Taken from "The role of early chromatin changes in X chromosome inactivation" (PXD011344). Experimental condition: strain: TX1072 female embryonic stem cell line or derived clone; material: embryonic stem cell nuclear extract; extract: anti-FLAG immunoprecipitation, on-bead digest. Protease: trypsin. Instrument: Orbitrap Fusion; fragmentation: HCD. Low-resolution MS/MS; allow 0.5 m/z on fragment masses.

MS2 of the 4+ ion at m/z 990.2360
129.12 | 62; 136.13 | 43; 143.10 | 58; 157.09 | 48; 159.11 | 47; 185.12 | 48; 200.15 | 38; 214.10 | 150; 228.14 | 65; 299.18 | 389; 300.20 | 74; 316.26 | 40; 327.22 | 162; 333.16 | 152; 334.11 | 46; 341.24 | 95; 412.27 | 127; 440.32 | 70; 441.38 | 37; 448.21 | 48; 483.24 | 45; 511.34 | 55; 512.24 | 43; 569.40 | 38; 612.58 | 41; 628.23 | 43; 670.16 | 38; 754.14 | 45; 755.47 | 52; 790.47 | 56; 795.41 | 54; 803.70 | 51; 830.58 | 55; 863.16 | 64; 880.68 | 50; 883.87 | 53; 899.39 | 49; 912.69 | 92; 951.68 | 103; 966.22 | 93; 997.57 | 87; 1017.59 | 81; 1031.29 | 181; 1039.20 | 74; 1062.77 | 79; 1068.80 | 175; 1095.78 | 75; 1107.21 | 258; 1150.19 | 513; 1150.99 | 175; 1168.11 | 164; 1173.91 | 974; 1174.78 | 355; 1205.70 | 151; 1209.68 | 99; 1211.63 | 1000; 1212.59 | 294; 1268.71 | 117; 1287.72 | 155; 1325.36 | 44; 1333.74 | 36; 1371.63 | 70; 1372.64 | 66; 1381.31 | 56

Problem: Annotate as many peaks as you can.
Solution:
ion	m/z
y(2) +WK	333.16
y(3) +D	448.21
y(9)^2	569.40
y(11) +FS	1371.63
y(13)^2 +HA	790.47
y(23)^2	1381.31
y(25)^3 +LD	997.57
y(26)^3 +T	1031.29
y(27)^3 +L	1068.80
y(28)^3 +D	1107.21
y(29)^3 +E	1150.19
y(30)^3 +A	1173.91
y(31)^3 +L	1211.63
b(2) +VG	157.09
b(3) +G	214.10
b(4) +I	327.22
b(5) +L	440.32
b(6) +A	511.34
b(8) +ED	755.47
b(33)^3	1209.68
b(10)-H2O	951.68
a(4)	299.18
a(5)	412.27
imm(W)	159.11
y(11)+i	1372.64

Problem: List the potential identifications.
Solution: VGGILAEDLTLDLKDLQRPDSEHAFSPDSENFDWK
Posterior probability: 99%

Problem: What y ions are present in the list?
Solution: y2, y3, y9, y11, y13, y23, y25, y26, y27, y28, y29, y30 and y31.

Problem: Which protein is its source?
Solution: Adenomatous polyposis coli protein (Apc, B2RUG9), residues 2067 to 2101.